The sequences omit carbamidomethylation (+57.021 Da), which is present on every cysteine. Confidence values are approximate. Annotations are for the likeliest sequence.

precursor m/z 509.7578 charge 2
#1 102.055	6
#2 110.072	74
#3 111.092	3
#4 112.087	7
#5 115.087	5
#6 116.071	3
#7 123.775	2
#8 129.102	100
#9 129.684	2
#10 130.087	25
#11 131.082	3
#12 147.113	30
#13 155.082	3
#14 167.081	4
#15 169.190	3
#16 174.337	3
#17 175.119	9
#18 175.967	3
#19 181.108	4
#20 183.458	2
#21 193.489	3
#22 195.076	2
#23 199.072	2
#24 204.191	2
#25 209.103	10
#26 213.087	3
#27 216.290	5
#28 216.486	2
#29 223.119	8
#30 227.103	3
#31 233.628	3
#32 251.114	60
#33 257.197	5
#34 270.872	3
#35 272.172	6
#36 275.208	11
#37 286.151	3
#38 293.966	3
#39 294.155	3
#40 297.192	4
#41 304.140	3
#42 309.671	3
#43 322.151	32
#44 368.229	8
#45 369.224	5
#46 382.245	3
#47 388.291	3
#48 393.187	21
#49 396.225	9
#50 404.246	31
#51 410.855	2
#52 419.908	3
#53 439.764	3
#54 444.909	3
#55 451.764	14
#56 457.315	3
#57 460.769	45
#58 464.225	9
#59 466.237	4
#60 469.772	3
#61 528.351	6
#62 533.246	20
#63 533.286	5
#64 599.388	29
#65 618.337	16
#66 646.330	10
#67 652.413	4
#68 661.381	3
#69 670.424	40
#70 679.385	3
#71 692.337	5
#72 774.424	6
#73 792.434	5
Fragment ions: 110.072 (H immonium); 129.102 (y1-H2O); 130.087 (y1-NH3); 147.113 (y1); 257.197 (y2-H2O); 275.208 (y2); 388.291 (y3); 457.315 (y4-H2O); 460.769 (precursor-H3PO4 2+); 533.246 (b5-H3PO4); 646.330 (b6-H3PO4); 774.424 (b7-H3PO4)
ID: QHT(+79.97)PSLKK
Reliability: 0.55
Other candidates: QHTPS(+79.97)LKK (0.35)
Too few site-determining ions to place the modification firmly.
Protein: Wnt inhibitory factor 1 (WIF1, Q9Y5W5)
Species: Homo sapiens
Measured neutral mass: 1017.501 Da

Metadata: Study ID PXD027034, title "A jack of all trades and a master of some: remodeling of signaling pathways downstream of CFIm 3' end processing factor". Species of origin: Homo sapiens. Recorded for this sample: material: cultured cells (cell line). Mass spectrometer used: Q Exactive HF.